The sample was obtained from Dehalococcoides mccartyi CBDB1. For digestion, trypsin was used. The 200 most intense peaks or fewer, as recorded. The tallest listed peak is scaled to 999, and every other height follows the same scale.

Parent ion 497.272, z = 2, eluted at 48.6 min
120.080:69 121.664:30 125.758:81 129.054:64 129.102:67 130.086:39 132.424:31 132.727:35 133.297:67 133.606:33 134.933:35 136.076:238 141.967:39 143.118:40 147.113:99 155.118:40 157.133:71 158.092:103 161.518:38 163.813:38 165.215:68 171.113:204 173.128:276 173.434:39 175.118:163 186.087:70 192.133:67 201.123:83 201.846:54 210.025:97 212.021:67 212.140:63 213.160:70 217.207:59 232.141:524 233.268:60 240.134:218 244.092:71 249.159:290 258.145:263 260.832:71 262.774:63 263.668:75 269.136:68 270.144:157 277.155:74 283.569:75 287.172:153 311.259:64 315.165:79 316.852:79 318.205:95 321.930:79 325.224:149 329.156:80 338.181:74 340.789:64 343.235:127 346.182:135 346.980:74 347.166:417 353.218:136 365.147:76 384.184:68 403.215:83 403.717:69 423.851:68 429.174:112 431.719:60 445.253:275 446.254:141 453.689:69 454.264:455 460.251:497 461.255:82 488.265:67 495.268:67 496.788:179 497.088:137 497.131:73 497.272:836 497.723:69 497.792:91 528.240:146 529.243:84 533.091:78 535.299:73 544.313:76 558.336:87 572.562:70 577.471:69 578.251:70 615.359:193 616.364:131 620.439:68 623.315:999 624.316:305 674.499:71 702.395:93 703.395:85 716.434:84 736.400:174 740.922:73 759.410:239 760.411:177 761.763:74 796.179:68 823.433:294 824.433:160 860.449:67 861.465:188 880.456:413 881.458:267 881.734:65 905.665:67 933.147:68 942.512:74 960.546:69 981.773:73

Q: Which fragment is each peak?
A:
y(1) +R: 175.118
y(2) +G: 232.141
y(3) +N[+0.9840]: 347.166
y(4) +I: 460.251
y(5) +Y: 623.315
y(6) +I: 736.400
y(7) +S: 823.433
y(8) +G: 880.456
b(2) +LG: 171.113
b(3) +S: 258.145
y(1)-NH3: 158.092
y(3)-H2O: 329.156
y(7)-H2O^2+: 403.215
y(8)-H2O^2+: 431.719
b(3)-H2O: 240.134
b(4)-H2O: 353.218
a(2): 143.118
parent-H2O^2+: 488.265
parent^2+: 497.272
imm Y: 136.076
y(7)-H2O^2+ isotope: 403.717
y(4) isotope: 461.255
y(5) isotope: 624.316
y(7) isotope: 824.433
y(8) isotope: 881.458

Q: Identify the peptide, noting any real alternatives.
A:
* LGSIYIN[+0.9840]GR (prob. 0.98)

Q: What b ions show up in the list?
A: b2 and b3.

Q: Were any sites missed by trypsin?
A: There are none.

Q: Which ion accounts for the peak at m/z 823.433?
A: The signal at m/z 823.433 is annotated y(7): the last 7 residues (SIYINGR), charge 1+.